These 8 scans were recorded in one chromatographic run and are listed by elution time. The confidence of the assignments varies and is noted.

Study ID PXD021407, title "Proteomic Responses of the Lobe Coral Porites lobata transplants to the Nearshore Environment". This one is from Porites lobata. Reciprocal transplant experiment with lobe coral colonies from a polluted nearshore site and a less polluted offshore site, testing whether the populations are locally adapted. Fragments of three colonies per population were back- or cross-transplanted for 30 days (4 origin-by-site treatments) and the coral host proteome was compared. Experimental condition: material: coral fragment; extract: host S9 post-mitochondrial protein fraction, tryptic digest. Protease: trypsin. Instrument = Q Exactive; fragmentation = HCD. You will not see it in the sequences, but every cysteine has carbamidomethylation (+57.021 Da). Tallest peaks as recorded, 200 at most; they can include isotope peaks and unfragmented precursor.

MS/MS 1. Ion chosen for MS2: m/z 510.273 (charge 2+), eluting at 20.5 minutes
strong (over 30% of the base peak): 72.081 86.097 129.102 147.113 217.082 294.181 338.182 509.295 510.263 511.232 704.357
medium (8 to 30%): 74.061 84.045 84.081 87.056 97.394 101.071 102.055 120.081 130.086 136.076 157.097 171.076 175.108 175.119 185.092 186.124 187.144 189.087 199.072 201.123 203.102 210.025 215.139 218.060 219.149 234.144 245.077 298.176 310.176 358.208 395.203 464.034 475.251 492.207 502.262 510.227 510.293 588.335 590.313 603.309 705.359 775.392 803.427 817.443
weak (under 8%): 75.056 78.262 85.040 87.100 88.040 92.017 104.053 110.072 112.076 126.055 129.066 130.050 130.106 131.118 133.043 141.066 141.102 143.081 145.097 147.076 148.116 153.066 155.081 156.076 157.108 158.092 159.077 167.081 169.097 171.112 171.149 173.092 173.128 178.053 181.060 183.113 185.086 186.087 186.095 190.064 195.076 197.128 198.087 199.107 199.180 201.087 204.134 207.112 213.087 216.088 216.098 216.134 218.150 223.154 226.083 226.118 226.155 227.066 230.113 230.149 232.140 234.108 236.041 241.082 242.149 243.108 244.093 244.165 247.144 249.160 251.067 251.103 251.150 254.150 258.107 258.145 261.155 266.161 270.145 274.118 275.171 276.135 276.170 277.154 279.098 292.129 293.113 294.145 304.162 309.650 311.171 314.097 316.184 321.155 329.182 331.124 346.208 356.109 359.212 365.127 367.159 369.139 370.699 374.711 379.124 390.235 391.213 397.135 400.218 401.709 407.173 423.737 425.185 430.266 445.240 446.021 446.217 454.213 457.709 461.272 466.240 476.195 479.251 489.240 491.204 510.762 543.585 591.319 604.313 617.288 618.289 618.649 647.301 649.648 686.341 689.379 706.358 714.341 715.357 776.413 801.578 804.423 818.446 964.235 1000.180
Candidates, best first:
- TTITTGSPGGK (prob. 99%)
Bonds covered: 9 of 10 | Protein's organism: Porites lobata | Termini: one end was not made by the enzyme
Peak assignments: 147.113: y1, 204.134: y2, 261.155: y3, 358.208: y4, 445.240: y5, 502.262: y6, 603.309: y7, 704.357: y8, 817.443: y9, 203.102: b2, 316.184: b3, 129.102: y1-H2O, 130.086: y1-NH3, 186.124: y2-H2O, 686.341: y8-H2O, 400.218: y9-H2O 2+, 185.092: b2-H2O, 298.176: b3-H2O, 74.061: a1, 175.108: a2, 84.081: immonium K-NH3, 86.097: immonium L/I, 87.100: immonium L/I iso1, 130.106: y1-H2O iso1, 148.116: y1 iso1, 186.095: b2-H2O iso1, 359.212: y4 iso1, 604.313: y7 iso1, 705.359: y8 iso1, 706.358: y8 iso2, 818.446: y9 iso1

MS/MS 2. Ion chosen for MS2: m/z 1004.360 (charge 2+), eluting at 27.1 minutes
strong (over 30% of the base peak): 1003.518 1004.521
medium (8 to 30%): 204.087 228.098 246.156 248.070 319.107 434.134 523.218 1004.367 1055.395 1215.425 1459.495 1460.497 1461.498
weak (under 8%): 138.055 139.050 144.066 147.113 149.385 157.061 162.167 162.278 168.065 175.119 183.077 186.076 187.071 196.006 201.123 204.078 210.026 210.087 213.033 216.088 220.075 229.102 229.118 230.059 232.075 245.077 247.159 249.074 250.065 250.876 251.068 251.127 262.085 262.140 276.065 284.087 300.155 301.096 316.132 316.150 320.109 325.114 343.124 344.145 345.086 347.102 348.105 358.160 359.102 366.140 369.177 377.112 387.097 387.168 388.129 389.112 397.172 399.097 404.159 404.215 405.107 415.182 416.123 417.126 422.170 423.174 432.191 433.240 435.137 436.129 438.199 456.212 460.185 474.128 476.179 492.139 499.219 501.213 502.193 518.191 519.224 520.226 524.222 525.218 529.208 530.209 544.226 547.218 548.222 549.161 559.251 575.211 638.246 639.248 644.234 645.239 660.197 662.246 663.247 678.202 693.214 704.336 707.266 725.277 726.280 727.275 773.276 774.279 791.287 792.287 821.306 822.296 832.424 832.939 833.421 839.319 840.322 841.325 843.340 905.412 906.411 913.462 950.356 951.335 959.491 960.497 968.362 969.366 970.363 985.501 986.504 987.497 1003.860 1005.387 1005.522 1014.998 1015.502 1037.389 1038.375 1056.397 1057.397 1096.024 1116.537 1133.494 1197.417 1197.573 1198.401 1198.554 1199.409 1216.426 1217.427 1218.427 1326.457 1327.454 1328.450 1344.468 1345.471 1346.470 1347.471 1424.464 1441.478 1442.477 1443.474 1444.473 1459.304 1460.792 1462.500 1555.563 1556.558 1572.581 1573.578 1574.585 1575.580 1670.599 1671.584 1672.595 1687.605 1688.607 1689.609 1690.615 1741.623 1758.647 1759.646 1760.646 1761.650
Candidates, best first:
- SCADIDECSENSDTCDK as its M+2 isotope (prob. 99%)
Bonds covered: 15 of 16 | Protein's organism: Porites lobata
Peak assignments: 147.113: y1, 262.140: y2, 422.170: y3, 523.218: y4, 638.246: y5, 725.277: y6, 839.319: y7, 968.362: y8, 1055.395: y9, 1215.425: y10, 1344.468: y11, 1459.495: y12, 1572.581: y13, 1687.605: y14, 1758.647: y15, 248.070: b2, 319.107: b3, 434.134: b4, 547.218: b5, 662.246: b6, 791.287: b7, 404.159: y3-H2O, 707.266: y6-H2O, 821.306: y7-H2O, 822.296: y7-NH3, 950.356: y8-H2O, 1037.389: y9-H2O, 1038.375: y9-NH3, 1197.417: y10-H2O, 1198.401: y10-NH3, 1326.457: y11-H2O, 1441.478: y12-H2O, 1442.477: y12-NH3, 1555.563: y13-NH3, 1741.623: y15-NH3, 230.059: b2-H2O, 301.096: b3-H2O, 416.123: b4-H2O, 529.208: b5-H2O, 644.234: b6-H2O, 773.276: b7-H2O, 220.075: a2, 519.224: a5, 187.071: internal-AD, 201.123: internal-DI-CO, 204.078: internal-CA-CO, 229.118: internal-DI, 232.075: internal-CA, 245.077: internal-DE, 262.085: internal-TC, 276.065: internal-CD, 300.155: internal-ADI, 344.145: internal-DID, 347.102: internal-CAD, 358.160: internal-IDE, 359.102: internal-ECS-H2O, 377.112: internal-ECS, 387.097: internal-DEC-H2O, 405.107: internal-DEC, 415.182: internal-ADID, 460.185: internal-CADI, 492.139: internal-DECS, 518.191: internal-IDEC, 249.074: b2 iso1, 320.109: b3 iso1, 348.105: internal-CAD iso1, 417.126: b4-H2O iso1, 423.174: y3 iso1, 435.137: b4 iso1, 520.226: a5 iso1, 524.222: y4 iso1, 530.209: b5-H2O iso1, 548.222: b5 iso1, 639.248: y5 iso1, 645.239: b6-H2O iso1, 663.247: b6 iso1, 726.280: y6 iso1, 774.279: b7-H2O iso1, 792.287: b7 iso1, 840.322: y7 iso1, 841.325: y7 iso2, 969.366: y8 iso1, 970.363: y8 iso2, 1056.397: y9 iso1, 1057.397: y9 iso2, 1199.409: y10-NH3 iso1, 1216.426: y10 iso1, 1217.427: y10 iso2, 1218.427: y10 iso3, 1327.454: y11-H2O iso1, 1328.450: y11-H2O iso2, 1345.471: y11 iso1, 1346.470: y11 iso2, 1347.471: y11 iso3, 1443.474: y12-NH3 iso1, 1444.473: y12-NH3 iso2, 1460.497: y12 iso1, 1461.498: y12 iso2, 1462.500: y12 iso3, 1556.558: y13-NH3 iso1, 1573.578: y13 iso1, 1574.585: y13 iso2, 1575.580: y13 iso3, 1688.607: y14 iso1, 1689.609: y14 iso2, 1690.615: y14 iso3, 1759.646: y15 iso1, 1760.646: y15 iso2, 1761.650: y15 iso3

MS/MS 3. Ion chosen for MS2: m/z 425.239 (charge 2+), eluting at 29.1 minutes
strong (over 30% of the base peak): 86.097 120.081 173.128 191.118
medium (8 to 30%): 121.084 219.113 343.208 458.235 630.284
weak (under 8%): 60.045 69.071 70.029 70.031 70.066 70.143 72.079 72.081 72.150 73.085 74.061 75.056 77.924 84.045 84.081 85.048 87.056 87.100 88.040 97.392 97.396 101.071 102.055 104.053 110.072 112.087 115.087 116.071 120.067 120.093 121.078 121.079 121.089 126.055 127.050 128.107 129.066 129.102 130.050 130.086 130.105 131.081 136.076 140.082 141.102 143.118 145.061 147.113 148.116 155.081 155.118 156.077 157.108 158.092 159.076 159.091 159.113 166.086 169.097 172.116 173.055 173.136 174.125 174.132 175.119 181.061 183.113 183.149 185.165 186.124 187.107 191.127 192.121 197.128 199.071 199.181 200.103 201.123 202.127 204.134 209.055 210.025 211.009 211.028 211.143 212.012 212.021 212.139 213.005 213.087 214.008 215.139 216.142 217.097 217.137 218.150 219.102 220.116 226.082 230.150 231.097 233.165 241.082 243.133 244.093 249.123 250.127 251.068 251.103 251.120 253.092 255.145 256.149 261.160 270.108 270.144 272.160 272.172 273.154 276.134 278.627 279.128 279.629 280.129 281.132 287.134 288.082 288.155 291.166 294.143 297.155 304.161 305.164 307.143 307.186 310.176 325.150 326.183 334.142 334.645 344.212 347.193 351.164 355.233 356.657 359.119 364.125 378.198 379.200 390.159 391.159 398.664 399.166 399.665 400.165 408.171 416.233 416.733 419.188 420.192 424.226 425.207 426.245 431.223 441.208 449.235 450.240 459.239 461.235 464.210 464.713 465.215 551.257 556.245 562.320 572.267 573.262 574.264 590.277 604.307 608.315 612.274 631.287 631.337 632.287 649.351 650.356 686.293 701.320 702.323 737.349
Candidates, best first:
- SLSLASSGK (prob. 98%)
Bonds covered: 7 of 8 | Protein's organism: Porites lobata | Termini: one end was not made by the enzyme
Peak assignments: 147.113: y1, 204.134: y2, 291.166: y3, 378.198: y4, 449.235: y5, 562.320: y6, 649.351: y7, 201.123: b2, 288.155: b3, 129.102: y1-H2O, 130.086: y1-NH3, 186.124: y2-H2O, 187.107: y2-NH3, 273.154: y3-H2O, 431.223: y5-H2O, 631.337: y7-H2O, 183.113: b2-H2O, 270.144: b3-H2O, 60.045: a1, 173.128: a2, 416.233: precursor-H2O 2+, 272.160: internal-SLA, 84.081: immonium K-NH3, 86.097: immonium L/I, 87.100: immonium L/I iso1, 130.105: y1-H2O iso1, 148.116: y1 iso1, 174.132: a2 iso1, 202.127: b2 iso1, 379.200: y4 iso1, 416.733: precursor-H2O 2+ iso1, 450.240: y5 iso1, 650.356: y7 iso1

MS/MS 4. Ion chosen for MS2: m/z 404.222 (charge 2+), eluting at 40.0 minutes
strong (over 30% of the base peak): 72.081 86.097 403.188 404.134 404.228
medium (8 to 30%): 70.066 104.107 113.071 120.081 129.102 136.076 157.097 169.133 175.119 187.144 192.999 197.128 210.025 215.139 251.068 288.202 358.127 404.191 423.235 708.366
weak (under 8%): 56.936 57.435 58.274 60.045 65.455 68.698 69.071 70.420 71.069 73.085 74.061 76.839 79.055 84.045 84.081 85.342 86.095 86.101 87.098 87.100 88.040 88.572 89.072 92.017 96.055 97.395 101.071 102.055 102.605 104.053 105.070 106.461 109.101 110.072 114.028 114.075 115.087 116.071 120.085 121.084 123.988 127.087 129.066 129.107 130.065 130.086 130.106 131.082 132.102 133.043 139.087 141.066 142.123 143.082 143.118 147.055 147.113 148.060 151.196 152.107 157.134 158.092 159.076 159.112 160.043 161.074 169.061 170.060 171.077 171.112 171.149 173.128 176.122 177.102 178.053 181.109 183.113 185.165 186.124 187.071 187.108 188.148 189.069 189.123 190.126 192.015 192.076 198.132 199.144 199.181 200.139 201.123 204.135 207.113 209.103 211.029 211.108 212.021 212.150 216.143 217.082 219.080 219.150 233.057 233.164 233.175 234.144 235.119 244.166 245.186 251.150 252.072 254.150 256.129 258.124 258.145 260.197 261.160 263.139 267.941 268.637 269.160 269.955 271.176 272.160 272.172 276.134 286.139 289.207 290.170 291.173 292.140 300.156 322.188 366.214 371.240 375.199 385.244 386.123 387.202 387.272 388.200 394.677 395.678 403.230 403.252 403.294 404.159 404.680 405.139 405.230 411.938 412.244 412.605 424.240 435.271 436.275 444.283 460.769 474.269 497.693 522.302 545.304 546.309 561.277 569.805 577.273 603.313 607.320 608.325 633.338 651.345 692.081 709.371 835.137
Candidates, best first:
- VGEVGPHL (prob. 95%)
Bonds covered: 7 of 7 | Termini: one end was not made by the enzyme
Peak assignments: 132.102: y1, 269.160: y2, 366.214: y3, 423.235: y4, 522.302: y5, 651.345: y6, 708.366: y7, 157.097: b2, 286.139: b3, 251.150: y2-H2O, 633.338: y6-H2O, 139.087: b2-H2O, 129.102: a2, 258.145: a3, 159.076: internal-GE-CO, 169.061: internal-GE-H2O, 187.071: internal-GE, 235.119: internal-PH, 254.150: internal-VGP, 292.140: internal-GPH, 70.066: immonium P, 72.081: immonium V, 84.045: immonium E-H2O, 86.097: immonium L/I, 102.055: immonium E, 110.072: immonium H, 71.069: immonium P iso1, 73.085: immonium V iso1, 87.100: immonium L/I iso1, 424.240: y4 iso1, 709.371: y7 iso1

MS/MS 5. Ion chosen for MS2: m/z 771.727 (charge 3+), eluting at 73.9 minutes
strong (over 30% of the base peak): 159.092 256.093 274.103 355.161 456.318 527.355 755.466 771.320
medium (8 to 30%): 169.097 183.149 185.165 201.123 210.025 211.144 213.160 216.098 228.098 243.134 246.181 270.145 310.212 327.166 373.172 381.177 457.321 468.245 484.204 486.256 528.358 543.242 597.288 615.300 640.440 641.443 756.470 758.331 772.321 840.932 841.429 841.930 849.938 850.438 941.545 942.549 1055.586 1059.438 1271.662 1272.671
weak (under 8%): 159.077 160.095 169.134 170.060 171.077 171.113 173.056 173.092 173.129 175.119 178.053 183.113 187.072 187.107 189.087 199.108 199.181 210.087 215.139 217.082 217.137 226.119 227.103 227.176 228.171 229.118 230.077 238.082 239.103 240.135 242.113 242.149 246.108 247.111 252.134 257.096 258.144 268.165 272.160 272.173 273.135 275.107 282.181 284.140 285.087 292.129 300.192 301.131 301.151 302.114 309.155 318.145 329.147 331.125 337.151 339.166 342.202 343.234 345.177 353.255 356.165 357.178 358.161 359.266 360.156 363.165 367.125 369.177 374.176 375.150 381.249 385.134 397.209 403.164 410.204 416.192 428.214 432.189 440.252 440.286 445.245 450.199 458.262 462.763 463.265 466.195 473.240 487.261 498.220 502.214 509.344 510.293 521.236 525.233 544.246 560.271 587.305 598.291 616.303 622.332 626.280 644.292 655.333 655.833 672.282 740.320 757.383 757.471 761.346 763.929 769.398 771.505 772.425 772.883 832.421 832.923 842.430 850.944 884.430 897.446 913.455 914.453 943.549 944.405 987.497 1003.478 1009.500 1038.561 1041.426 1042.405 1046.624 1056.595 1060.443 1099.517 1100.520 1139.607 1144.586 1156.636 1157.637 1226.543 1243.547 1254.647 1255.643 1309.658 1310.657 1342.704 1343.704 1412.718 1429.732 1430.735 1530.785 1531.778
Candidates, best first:
- DGTVIEPATSADTNWDIAPLVK (prob. 75%)
- something else (prob. 25%)
Peak assignments: 246.181: y2, 359.266: y3, 456.318: y4, 527.355: y5, 640.440: y6, 755.466: y7, 941.545: y8, 1055.586: y9, 1156.636: y10, 1271.662: y11, 1342.704: y12, 1429.732: y13, 1530.785: y14, 849.938: y16 2+, 173.056: b2, 274.103: b3, 373.172: b4, 486.256: b5, 615.300: b6, 884.430: b9, 228.171: y2-H2O, 462.763: y8-NH3 2+, 1038.561: y9-NH3, 1139.607: y10-NH3, 1254.647: y11-NH3, 1412.718: y13-NH3, 757.383: y14-NH3 2+, 840.932: y16-H2O 2+, 841.429: y16-NH3 2+, 256.093: b3-H2O, 355.161: b4-H2O, 468.245: b5-H2O, 597.288: b6-H2O, 246.108: a3, 345.177: a4, 458.262: a5, 587.305: a6, 159.077: internal-GT, 169.097: internal-PA, 171.077: internal-TS-H2O, 173.092: internal-AT, 173.129: internal-TV-CO, 183.113: internal-TV-H2O, 183.149: internal-PL-CO, 185.165: internal-VI-CO, 187.072: internal-AD, 189.087: internal-TS, 199.108: internal-EP-CO, 201.123: internal-TV, 211.144: internal-PL, 213.160: internal-VI, 215.139: internal-IE-CO, 216.098: internal-TN, 217.082: internal-DT, 227.103: internal-EP, 229.118: internal-DI, 240.135: internal-GTV-H2O, 243.134: internal-IE, 252.134: internal-PAT-H2O, 258.144: internal-GTV, 270.145: internal-PAT, 273.135: internal-NW-CO, 282.181: internal-IAP, 301.131: internal-NW, 302.114: internal-WD, 310.212: internal-PLV, 331.125: internal-DTN, 342.202: internal-VIE, 357.178: internal-PATS, 375.150: internal-TSAD, 381.249: internal-APLV, 397.209: internal-DIAP, 428.214: internal-PATSA, 543.242: internal-PATSAD, 159.092: immonium W, 160.095: immonium W iso1, 257.096: b3-H2O iso1, 275.107: b3 iso1, 356.165: b4-H2O iso1, 374.176: b4 iso1, 457.321: y4 iso1, 463.265: y8-NH3 2+ iso1, 487.261: b5 iso1, 528.358: y5 iso1, 544.246: internal-PATSAD iso1, 598.291: b6-H2O iso1, 616.303: b6 iso1, 641.443: y6 iso1, 756.470: y7 iso1, 757.471: y7 iso2, 841.930: y16-NH3 2+ iso1, 842.430: y16-NH3 2+ iso2, 850.438: y16 2+ iso1, 850.944: y16 2+ iso2, 942.549: y8 iso1, 943.549: y8 iso2, 1056.595: y9 iso1, 1157.637: y10 iso1, 1255.643: y11-NH3 iso1, 1272.671: y11 iso1, 1343.704: y12 iso1, 1430.735: y13 iso1, 1531.778: y14 iso1

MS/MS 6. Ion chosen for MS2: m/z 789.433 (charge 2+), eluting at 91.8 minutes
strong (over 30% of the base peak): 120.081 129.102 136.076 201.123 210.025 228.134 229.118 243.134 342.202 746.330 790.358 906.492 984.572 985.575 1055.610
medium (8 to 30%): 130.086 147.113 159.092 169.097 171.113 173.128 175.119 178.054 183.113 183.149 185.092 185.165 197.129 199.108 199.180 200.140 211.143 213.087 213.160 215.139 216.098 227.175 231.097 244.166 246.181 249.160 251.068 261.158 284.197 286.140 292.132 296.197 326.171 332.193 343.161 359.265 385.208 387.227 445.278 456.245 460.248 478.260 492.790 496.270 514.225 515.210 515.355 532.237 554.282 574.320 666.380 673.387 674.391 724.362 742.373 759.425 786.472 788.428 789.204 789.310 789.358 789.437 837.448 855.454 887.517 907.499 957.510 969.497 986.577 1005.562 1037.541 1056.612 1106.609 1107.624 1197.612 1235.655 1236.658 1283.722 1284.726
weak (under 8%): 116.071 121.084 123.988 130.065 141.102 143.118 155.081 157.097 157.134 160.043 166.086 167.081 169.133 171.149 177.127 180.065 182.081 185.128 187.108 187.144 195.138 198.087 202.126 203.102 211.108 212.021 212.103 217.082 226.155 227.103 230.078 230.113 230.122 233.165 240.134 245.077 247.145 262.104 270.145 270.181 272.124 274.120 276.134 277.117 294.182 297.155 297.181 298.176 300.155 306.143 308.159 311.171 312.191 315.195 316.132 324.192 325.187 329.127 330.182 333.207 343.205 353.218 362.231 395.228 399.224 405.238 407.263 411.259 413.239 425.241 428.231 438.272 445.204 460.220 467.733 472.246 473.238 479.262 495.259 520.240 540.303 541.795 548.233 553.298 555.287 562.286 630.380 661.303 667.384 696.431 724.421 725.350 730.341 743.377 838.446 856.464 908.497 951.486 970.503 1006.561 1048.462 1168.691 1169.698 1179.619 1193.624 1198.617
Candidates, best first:
- DLLETVFEDGVLVK as its M+1 isotope (prob. 90%)
Bonds covered: 11 of 13 | Protein's organism: Porites lobata
Peak assignments: 147.113: y1, 246.181: y2, 359.265: y3, 515.355: y5, 630.380: y6, 759.425: y7, 906.492: y8, 1005.562: y9, 1106.609: y10, 1235.655: y11, 229.118: b2, 342.202: b3, 129.102: y1-H2O, 130.086: y1-NH3, 211.108: b2-H2O, 324.192: b3-H2O, 554.282: b5-H2O, 201.123: a2, 270.181: internal-GVL, 272.124: internal-DGV, 385.208: internal-DGVL, 120.081: immonium F, 121.084: immonium F iso1, 202.126: a2 iso1, 230.122: b2 iso1, 343.205: b3 iso1, 555.287: b5-H2O iso1, 907.499: y8 iso1, 908.497: y8 iso2, 1006.561: y9 iso1, 1236.658: y11 iso1

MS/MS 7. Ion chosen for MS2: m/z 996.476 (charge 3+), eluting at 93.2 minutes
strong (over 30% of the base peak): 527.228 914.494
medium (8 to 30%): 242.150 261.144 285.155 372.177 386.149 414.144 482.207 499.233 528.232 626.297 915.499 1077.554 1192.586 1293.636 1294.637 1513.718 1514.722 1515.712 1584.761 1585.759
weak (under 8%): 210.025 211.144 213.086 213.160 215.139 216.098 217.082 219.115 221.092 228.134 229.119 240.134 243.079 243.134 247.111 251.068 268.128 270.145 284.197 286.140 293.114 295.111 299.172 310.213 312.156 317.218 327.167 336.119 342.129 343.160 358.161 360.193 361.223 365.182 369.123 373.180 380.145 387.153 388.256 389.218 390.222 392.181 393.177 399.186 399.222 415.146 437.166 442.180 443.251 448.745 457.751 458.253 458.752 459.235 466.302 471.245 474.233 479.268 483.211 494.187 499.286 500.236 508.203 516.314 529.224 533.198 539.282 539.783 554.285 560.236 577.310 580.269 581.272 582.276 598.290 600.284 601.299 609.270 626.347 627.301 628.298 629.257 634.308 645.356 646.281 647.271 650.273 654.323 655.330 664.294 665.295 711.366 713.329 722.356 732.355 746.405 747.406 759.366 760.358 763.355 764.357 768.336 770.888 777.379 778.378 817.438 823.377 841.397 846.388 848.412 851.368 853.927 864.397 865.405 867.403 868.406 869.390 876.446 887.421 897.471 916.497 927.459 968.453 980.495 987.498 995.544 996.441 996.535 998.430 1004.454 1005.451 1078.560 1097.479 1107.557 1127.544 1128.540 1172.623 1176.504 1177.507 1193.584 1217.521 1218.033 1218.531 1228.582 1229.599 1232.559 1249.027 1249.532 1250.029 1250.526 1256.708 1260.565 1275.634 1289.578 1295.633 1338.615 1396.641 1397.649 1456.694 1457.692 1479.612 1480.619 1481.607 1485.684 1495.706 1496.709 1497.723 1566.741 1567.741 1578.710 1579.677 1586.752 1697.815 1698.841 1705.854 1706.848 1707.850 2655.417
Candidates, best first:
- DIYNKEGNPSYKYYYGNAPAVVDSMK as its M+1 isotope (prob. 20%)
- ETYERITTSVESMVTNSDPTTAASLQR (prob. 20%)
- something else (prob. 60%)
More than one sequence is compatible with the scan.
Peak assignments for the first candidate: 365.182: y3, 459.235: y9 2+, 626.297: y12 2+, 1705.854: y15, 229.119: b2, 392.181: b3, 634.308: b5, 763.355: b6, 732.355: y7-NH3, 1396.641: y13-H2O, 1232.559: y22-NH3 2+, 1289.578: y23-NH3 2+, 764.357: b6 iso1, 1397.649: y13-H2O iso1, 1706.848: y15 iso1, 1707.850: y15 iso2

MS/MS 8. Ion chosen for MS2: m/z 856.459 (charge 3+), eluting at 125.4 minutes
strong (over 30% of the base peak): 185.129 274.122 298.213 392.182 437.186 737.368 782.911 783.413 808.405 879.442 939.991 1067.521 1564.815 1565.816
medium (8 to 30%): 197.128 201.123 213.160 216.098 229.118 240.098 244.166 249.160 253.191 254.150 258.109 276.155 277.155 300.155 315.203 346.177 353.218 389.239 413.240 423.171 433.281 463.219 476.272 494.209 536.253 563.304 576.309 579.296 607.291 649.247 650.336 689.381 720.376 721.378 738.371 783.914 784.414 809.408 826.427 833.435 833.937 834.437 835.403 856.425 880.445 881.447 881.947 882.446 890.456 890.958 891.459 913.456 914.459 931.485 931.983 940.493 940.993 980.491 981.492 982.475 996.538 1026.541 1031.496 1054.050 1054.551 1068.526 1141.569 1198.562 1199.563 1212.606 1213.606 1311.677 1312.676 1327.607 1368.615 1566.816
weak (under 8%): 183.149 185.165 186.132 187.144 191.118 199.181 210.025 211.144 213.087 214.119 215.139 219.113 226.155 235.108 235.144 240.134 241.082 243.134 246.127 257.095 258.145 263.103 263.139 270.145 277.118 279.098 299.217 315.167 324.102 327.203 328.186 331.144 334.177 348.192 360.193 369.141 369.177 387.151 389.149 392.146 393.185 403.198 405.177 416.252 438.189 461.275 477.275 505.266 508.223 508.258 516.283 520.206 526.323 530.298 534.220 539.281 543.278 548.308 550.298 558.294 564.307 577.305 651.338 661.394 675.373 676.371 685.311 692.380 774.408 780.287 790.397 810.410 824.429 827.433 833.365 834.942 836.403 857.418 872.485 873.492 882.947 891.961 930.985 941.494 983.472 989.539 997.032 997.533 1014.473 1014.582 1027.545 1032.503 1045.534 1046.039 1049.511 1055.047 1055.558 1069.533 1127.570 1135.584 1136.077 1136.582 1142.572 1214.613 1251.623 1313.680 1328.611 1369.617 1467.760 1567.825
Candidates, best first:
- LALYDIVNTPGVVADISHICTPAK (prob. 99%)
Bonds covered: 18 of 23 | Protein's organism: Porites lobata | Termini: one end was not made by the enzyme
Peak assignments: 315.203: y3, 416.252: y4, 826.427: y7, 913.456: y8, 1026.541: y9, 1141.569: y10, 1212.606: y11, 1311.677: y12, 1467.760: y14, 1564.815: y15, 782.911: y15 2+, 833.435: y16 2+, 890.456: y17 2+, 1054.050: y20 2+, 1135.584: y21 2+, 185.129: b2, 298.213: b3, 461.275: b4, 576.309: b5, 689.381: b6, 996.538: b19 2+, 201.123: y2-NH3, 505.266: y9-NH3 2+, 824.429: y16-H2O 2+, 881.947: y17-NH3 2+, 1045.534: y20-NH3 2+, 558.294: b5-H2O, 931.485: b18-NH3 2+, 433.281: a4, 548.308: a5, 661.394: a6, 185.165: internal-IV-CO, 213.160: internal-IV, 214.119: internal-VN, 216.098: internal-NT, 229.118: internal-DI, 246.127: internal-IC-CO, 249.160: internal-LY-CO, 254.150: internal-PGV, 270.145: internal-TPA, 274.122: internal-IC, 277.155: internal-LY, 279.098: internal-YD, 300.155: internal-ADI, 315.167: internal-VNT, 327.203: internal-IVN, 328.186: internal-DIV, 348.192: internal-ALY, 353.218: internal-PGVV, 392.182: internal-LYD, 463.219: internal-ALYD, 539.281: internal-PGVVAD, 186.132: b2 iso1, 299.217: b3 iso1, 393.185: internal-LYD iso1, 783.413: y15 2+ iso1, 783.914: y15 2+ iso2, 784.414: y15 2+ iso3, 827.433: y7 iso1, 833.937: y16 2+ iso1, 834.437: y16 2+ iso2, 834.942: y16 2+ iso3, 882.446: y17-NH3 2+ iso1, 882.947: y17-NH3 2+ iso2, 890.958: y17 2+ iso1, 891.459: y17 2+ iso2, 891.961: y17 2+ iso3, 914.459: y8 iso1, 931.983: b18-NH3 2+ iso1, 997.032: b19 2+ iso1, 997.533: b19 2+ iso2, 1027.545: y9 iso1, 1046.039: y20-NH3 2+ iso1, 1054.551: y20 2+ iso1, 1055.047: y20 2+ iso2, 1055.558: y20 2+ iso3, 1136.077: y21 2+ iso1, 1136.582: y21 2+ iso2, 1142.572: y10 iso1, 1213.606: y11 iso1, 1214.613: y11 iso2, 1312.676: y12 iso1, 1313.680: y12 iso2, 1565.816: y15 iso1, 1566.816: y15 iso2, 1567.825: y15 iso3